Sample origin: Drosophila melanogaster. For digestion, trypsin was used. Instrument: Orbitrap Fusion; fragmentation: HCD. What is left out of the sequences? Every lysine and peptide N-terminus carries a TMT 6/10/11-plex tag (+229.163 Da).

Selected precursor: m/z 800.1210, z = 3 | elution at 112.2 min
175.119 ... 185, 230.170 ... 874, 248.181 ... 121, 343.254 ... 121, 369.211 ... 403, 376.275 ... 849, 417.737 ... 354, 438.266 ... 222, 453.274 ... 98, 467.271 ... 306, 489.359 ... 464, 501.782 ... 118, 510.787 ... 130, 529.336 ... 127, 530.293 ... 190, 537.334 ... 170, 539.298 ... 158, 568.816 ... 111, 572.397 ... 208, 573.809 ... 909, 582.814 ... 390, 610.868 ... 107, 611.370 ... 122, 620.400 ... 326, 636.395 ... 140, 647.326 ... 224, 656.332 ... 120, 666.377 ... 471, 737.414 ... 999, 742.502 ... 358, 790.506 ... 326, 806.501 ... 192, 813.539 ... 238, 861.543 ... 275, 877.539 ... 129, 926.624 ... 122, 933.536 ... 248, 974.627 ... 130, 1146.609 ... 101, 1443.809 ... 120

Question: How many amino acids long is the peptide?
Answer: 19 residues in total.

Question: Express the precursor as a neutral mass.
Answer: The value is 2397.341 Da, the product of (m/z − 1.00728) and 3.

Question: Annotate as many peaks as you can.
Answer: 230.170 is tag ion, 369.211 is b5^2, 376.275 is y1, 417.737 is b6^2, 438.266 is b2, 467.271 is b7^2, 489.359 is y2, 501.782 is b8-H2O^2, 510.787 is b8^2, 530.293 is b9-H2O^2, 537.334 is b3, 539.298 is b9^2, 573.809 is b10-H2O^2, 582.814 is b10^2, 620.400 is y3, 647.326 is b11-H2O^2, 656.332 is b11^2, 666.377 is b4, 737.414 is b5, 790.506 is y5, 861.543 is y6, 933.536 is b7, 974.627 is y7, 1146.609 is b10-H2O

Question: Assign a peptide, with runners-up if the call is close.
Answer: AHVEAPVSGSM[Oxidation]ILAGIMLK
How sure: 90%